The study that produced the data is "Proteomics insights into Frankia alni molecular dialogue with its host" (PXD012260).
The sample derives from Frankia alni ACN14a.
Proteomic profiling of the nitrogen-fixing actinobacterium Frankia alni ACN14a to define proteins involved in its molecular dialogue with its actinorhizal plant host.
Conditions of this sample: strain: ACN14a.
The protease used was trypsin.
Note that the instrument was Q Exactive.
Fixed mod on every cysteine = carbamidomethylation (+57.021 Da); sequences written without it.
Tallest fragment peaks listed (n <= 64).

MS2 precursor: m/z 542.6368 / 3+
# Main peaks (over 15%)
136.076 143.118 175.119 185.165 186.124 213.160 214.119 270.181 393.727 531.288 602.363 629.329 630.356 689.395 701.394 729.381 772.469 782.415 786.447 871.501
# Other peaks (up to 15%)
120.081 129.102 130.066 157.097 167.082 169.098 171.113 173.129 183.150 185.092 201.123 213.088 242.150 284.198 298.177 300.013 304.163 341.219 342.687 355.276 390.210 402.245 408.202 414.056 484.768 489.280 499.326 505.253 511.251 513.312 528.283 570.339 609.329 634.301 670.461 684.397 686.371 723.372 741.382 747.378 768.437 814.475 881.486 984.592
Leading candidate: QLTQGVGGVPSLVQSR 99%
Modified residues: none
Elemental formula: C69H120N22O23
Monoisotopic mass: 1624.8897 Da
Mass error: -0.7 ppm
Matched intensity: 28%
Backbone bonds with an ion: 9 of 15
Protein: PLL-like beta propeller domain-containing protein (FRAAL2217, Q0RNM0)
Residues whose order the peaks leave open: Q1-L2, T3-G5, V6-G8, Q14-S15
Identified fragments:
m/z 175.119: y1
m/z 214.119: int. GVG
m/z 242.150: b2
m/z 298.177: int. PSL
m/z 341.219: int. LVQ
m/z 390.210: y3
m/z 393.727: y7²⁺
m/z 489.280: y4
m/z 511.251: b5-NH3
m/z 528.283: b5
m/z 602.363: y5
m/z 689.395: y6
m/z 723.372: b8-H2O
m/z 741.382: b8
m/z 768.437: y7-H2O
m/z 786.447: y7